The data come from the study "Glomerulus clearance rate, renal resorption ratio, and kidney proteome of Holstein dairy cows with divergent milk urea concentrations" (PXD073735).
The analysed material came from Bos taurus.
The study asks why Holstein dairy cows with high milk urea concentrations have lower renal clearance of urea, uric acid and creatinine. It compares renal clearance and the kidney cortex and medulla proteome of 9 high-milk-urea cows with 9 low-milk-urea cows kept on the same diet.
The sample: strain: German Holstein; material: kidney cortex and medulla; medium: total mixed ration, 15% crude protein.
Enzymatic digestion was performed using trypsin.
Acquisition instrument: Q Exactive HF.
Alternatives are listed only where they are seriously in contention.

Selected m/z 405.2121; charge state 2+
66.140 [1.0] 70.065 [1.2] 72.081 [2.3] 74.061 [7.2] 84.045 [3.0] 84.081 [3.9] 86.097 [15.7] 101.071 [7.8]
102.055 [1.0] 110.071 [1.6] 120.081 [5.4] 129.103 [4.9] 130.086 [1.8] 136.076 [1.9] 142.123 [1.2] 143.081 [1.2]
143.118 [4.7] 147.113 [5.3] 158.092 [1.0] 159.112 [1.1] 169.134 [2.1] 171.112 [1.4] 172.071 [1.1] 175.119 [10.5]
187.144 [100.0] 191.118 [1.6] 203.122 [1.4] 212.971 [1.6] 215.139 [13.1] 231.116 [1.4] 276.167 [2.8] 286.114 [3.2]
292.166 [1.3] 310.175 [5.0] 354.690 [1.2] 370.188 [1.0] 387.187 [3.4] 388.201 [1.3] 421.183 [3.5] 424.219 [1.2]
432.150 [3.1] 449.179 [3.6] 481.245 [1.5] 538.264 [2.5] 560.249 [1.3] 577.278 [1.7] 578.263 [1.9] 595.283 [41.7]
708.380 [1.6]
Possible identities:
1. TLGGGNYK 99%
Modified residues: none; Monoisotopic mass: 808.4079 Da; Matched intensity: 77%; Bonds covered: 7 of 7; Protein match: ATP-dependent RNA helicase DDX1 (DDX1, Q0IIK5); Position in protein: 695-702; Precursor neutral mass: 808.410 Da
Marked peaks: 74.061 a1 | 84.081 immonium K-NH3 | 86.097 immonium L/I | 129.103 y1-H2O | 130.086 y1-NH3 | 136.076 immonium Y | 143.118 int. LG-CO | 147.113 y1 | 171.112 int. LG | 172.071 int. GN | 187.144 a2 | 215.139 b2 | 286.114 int. GGGN | 292.166 y2-H2O | 310.175 y2 | 354.690 y7^2 | 424.219 y3 | 481.245 y4 | 538.264 y5 | 578.263 y6-NH3 | 595.283 y6 | 708.380 y7